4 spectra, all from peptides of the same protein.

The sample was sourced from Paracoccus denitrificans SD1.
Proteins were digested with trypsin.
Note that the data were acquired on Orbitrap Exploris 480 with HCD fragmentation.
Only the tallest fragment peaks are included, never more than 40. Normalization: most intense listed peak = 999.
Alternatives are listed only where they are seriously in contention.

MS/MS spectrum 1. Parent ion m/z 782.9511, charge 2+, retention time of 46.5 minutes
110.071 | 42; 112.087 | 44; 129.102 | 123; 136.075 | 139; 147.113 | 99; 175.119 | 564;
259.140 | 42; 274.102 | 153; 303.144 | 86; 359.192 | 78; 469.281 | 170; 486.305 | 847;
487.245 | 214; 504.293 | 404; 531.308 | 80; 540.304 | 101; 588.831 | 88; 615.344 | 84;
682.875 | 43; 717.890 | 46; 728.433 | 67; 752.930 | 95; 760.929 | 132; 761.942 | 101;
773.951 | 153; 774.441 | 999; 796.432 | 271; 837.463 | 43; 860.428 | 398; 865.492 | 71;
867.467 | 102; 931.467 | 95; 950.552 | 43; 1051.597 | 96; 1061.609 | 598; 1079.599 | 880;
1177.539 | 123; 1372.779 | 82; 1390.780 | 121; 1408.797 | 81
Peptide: LAYRPVHLEPLTR (prob. 0.99)
Peak identities: H immonium 110.071; R-NH3 immonium 112.087; Y immonium 136.075; y1 175.119; y2-NH3 259.140; y4-NH3 469.281; y4 486.305; b4 504.293; y9 2+ 531.308; b9 2+ 540.304; b10 2+ 588.831; y5 615.344; y12-NH3 2+ 717.890; y6 728.433; p-H2O 2+ 773.951; p-NH3 2+ 774.441; b7 837.463; y7 865.492; b8 950.552; a9 1051.597; y9 1061.609; b9 1079.599; b12-H2O 1372.779; b12 1390.780

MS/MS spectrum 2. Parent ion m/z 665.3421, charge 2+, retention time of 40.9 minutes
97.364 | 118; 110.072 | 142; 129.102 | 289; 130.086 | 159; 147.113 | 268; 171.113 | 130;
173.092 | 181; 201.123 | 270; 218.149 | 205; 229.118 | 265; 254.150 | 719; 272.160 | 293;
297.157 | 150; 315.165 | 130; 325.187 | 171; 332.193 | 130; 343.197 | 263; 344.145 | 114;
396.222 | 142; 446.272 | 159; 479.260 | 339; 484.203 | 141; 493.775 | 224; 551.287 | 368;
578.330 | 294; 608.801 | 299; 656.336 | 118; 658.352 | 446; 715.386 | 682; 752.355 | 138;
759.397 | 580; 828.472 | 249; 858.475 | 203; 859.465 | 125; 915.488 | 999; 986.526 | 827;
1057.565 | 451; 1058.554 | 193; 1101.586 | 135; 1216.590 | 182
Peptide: LDDGTIHVFNAK (prob. 0.99)
Peak identities: H immonium 110.072; y1-H2O 129.102; y1-NH3 130.086; y1 147.113; a2 201.123; y2 218.149; b2 229.118; y3-NH3 315.165; y3 332.193; b3 344.145; y4 479.260; b5-H2O 484.203; y9 2+ 493.775; y10 2+ 551.287; y5 578.330; y11 2+ 608.801; p-H2O 2+ 656.336; y6 715.386; b7 752.355; y7 828.472; y11 1216.590
Likely interfering peptide: ATVAAGVTPDLTGR [z=2] - b2 173.092; b3 272.160; b4 343.197; y4 446.272; y6 658.352; y7 759.397; y9 915.488; y10 986.526; y11 1057.565

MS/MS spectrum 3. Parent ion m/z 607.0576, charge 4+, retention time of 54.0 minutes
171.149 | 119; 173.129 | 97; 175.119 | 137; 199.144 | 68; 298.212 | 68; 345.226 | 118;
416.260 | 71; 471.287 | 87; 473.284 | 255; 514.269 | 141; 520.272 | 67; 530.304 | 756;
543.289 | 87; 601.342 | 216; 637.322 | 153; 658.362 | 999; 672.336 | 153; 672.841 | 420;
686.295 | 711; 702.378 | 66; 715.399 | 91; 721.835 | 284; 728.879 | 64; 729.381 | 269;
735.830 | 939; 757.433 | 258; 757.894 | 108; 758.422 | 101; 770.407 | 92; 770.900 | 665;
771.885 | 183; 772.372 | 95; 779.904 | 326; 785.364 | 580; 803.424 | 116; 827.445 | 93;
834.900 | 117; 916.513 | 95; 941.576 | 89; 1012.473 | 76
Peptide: AAYKYETHEYDVVVVGAGGAGLR (prob. 0.99)
Peak identities: int. VV-CO 171.149; y1 175.119; int. VV 199.144; int. VVV 298.212; y3 345.226; y4 416.260; y5 473.284; y6 530.304; y7 601.342; y8 658.362; b11 2+ 686.295; b12 2+ 735.830; y9 757.433; b13 2+ 785.364; b14 2+ 834.900

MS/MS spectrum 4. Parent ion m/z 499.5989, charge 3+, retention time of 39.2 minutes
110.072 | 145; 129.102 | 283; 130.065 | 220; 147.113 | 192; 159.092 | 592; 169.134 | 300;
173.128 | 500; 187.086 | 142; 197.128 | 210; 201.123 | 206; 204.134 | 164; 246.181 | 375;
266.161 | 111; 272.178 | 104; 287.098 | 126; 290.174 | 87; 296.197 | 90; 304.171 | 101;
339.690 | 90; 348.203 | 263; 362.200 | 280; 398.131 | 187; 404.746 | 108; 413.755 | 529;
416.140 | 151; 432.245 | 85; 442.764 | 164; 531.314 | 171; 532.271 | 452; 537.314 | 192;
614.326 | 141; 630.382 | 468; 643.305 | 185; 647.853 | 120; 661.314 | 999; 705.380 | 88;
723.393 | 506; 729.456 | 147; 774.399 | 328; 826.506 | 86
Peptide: KHSLAWIEGNDVK (prob. 0.99)
Peak identities: H immonium 110.072; y1-H2O 129.102; y1 147.113; W immonium 159.092; int. SL-CO 173.128; int. SL 201.123; y2 246.181; b2 266.161; int. GND 287.098; b6 2+ 362.200; int. EGND 416.140; y5 532.271; b5 537.314; y6-H2O 643.305; y6 661.314; b6-H2O 705.380; b6 723.393; y7 774.399

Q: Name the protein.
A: Succinate dehydrogenase flavoprotein subunit (sdhA, Q59661).

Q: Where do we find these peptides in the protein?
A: AAYKYETHEYDVVVVGAGGAGLR (2-24), LDDGTIHVFNAK (188-199), KHSLAWIEGNDVK (557-569), LAYRPVHLEPLTR (570-582).

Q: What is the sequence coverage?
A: 10% of the protein: 61 of 600 residues.